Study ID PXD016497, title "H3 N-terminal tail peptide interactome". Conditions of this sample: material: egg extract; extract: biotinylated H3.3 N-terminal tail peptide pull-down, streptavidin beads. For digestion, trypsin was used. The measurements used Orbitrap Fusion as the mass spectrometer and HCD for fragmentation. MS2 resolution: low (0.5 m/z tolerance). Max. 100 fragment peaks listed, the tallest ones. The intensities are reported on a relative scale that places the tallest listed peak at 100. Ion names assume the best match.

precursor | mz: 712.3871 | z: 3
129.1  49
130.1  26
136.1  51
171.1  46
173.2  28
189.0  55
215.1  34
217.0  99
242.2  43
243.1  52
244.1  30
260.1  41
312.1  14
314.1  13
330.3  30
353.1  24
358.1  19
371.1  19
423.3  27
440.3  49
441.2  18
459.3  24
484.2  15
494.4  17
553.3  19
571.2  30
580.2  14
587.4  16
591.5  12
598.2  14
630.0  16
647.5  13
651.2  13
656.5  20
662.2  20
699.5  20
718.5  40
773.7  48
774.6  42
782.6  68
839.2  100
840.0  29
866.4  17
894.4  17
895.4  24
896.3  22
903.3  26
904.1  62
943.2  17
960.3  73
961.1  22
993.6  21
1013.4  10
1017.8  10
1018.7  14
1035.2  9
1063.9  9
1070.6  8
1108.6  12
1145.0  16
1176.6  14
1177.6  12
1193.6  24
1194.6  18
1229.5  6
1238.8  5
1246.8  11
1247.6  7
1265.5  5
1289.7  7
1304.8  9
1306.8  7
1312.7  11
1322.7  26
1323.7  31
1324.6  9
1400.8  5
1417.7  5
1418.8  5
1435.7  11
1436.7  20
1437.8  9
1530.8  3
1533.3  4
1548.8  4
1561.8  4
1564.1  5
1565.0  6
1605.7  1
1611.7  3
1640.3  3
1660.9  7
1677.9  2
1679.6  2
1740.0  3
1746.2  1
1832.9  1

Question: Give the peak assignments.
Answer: y1-H2O = 129.1, Y immonium = 136.1, a2 = 189.0, b2 = 217.0, y2-H2O = 242.2, y2-NH3 = 243.1, y2 = 260.1, b3-H2O = 312.1, b3 = 330.3, y3 = 423.3, b4 = 459.3, y4 = 494.4, y11(2+) = 662.2, y12(2+) = 718.5, y13(2+) = 782.6, y14(2+) = 839.2, y15-H2O(2+) = 894.4, y16(2+) = 960.3, y8 = 993.6, y17(2+) = 1017.8, y10 = 1193.6, y10+i = 1194.6, y11 = 1322.7, y12-H2O = 1417.7, y12 = 1435.7, y13 = 1564.1

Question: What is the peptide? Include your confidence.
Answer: TDLELQIESLKEELAYLK, firm

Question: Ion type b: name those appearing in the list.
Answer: b2, b3 and b4.

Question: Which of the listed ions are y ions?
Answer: y2, y3, y4, y8, y10, y11, y12, y13, y14, y16 and y17.

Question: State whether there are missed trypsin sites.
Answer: Total missed: 1 (after K11).

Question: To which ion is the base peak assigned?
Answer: m/z 839.2: y14(2+), the last 14 residues (LQIESLKEELAYLK), charge 2+.